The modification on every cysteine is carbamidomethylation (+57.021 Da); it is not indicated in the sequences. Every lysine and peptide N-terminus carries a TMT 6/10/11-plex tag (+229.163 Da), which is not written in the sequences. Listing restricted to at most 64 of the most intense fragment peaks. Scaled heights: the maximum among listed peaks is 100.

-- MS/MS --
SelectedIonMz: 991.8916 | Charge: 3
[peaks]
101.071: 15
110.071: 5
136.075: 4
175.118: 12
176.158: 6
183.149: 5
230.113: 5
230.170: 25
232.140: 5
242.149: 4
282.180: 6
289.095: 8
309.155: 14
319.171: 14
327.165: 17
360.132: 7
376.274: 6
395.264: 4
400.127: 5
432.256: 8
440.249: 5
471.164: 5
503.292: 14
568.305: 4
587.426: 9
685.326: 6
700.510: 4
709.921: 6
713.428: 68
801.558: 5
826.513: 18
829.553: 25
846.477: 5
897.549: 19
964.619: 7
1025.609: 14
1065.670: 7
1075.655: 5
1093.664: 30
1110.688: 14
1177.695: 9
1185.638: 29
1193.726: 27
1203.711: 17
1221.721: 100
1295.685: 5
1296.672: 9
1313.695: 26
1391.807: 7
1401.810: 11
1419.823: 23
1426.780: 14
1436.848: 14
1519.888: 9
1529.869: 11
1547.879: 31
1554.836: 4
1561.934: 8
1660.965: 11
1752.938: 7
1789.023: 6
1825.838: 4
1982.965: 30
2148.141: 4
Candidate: KLEYTQPTQIQCQALPIALSGR
Probability correct: 99%
Modified residues: only the fixed ones; Elemental formula: C126[13C]8H223N33[15N]2O38S; Monoisotopic mass: 2972.6523 Da; Precursor error: +0.2 ppm; Intensity explained: 83%; Protein's organism: Nematostella vectensis; Measured neutral mass: 2972.653 Da; Order not shown by the fragments: Y4-T5, P7-T8, P16-I17
Interpreted peaks: immonium Q 101.071, immonium Y 136.075, y1 175.118, int(TQ) 230.113, whole tag 230.170, y2 232.140, int(QI) 242.149, int(ALP) 282.180, int(QC) 289.095, int(TQP-18) 309.155, y3 319.171, int(TQP) 327.165, int(CQA) 360.132, int(ALPI) 395.264, y4 432.256, int(PTQI) 440.249, y5 503.292, int(PTQIQ) 568.305, b1 587.426, b2 700.510, y7 713.428, a3 801.558, y8 826.513, b3 829.553, y9 897.549, y10 1025.609, a5 1065.670, b5-18 1075.655, b5 1093.664, y11 1185.638, a6 1193.726, b6-18 1203.711, b6 1221.721, y12-18 1295.685, y12-17 1296.672, y12 1313.695, b8-18 1401.810, b8 1419.823, y13 1426.780, a9 1519.888, b9-18 1529.869, b9 1547.879, y14 1554.836, b10 1660.965, y16 1752.938, b11 1789.023, b14 2148.141

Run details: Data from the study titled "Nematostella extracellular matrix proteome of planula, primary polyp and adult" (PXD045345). Organism: Nematostella vectensis. Experimental condition: material: decellularized mesoglea (extracellular matrix). For digestion, trypsin was used. Data were collected on Q Exactive.